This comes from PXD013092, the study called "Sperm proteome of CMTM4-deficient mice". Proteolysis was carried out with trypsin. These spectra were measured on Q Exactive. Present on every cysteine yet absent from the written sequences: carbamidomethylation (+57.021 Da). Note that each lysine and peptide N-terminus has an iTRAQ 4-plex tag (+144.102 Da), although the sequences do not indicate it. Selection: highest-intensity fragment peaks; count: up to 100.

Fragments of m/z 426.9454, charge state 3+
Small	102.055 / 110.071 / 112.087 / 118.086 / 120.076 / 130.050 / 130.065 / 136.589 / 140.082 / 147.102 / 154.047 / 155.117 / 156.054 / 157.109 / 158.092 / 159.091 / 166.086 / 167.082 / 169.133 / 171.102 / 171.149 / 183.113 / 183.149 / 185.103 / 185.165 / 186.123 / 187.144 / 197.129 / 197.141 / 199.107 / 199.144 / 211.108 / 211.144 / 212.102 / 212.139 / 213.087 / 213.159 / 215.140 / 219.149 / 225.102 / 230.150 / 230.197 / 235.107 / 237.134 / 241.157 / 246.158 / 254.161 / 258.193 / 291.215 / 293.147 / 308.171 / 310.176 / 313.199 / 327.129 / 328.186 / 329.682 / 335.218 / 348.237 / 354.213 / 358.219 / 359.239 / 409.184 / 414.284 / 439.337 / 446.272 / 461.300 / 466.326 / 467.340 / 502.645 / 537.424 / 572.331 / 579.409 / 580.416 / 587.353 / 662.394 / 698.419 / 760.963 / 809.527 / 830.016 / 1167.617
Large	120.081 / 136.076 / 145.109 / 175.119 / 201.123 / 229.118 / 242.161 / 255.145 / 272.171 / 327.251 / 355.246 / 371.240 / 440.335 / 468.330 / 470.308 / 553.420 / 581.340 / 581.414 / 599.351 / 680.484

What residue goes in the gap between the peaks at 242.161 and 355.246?
The gap is 113.085, which matches leucine or isoleucine (L/I), residue mass 113.084.

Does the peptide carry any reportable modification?
No modification to report.

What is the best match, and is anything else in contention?
PLILVEVVPR 0.99

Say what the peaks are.
ion	m/z
Imm-E	102.06
Imm-R-NH3	112.09
y2^2	136.59
whole tag	145.11
y1-H2O	157.11
y1-NH3	158.09
internal-VP-CO	169.13
internal-VV-CO	171.15
y1	175.12
internal-LV-CO	185.17
y3^2	186.12
internal-VP	197.13
internal-VV	199.14
internal-VE-CO	201.12
internal-VE-H2O	211.11
internal-LV	213.16
internal-VE	229.12
b1	242.16
y2-H2O	254.16
y2-NH3	255.15
y2	272.17
internal-VEV-H2O	310.18
a2	327.25
internal-VEV	328.19
y3-NH3	354.21
b2	355.25
y3	371.24
a3	440.34
b3	468.33
y4	470.31
a4	553.42
y5-H2O	581.34
b4	581.41
y5	599.35
b5	680.48
y6	698.42
b6	809.53

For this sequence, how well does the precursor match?
By calculation the m/z is 426.9470, which means an error of -3.8 ppm.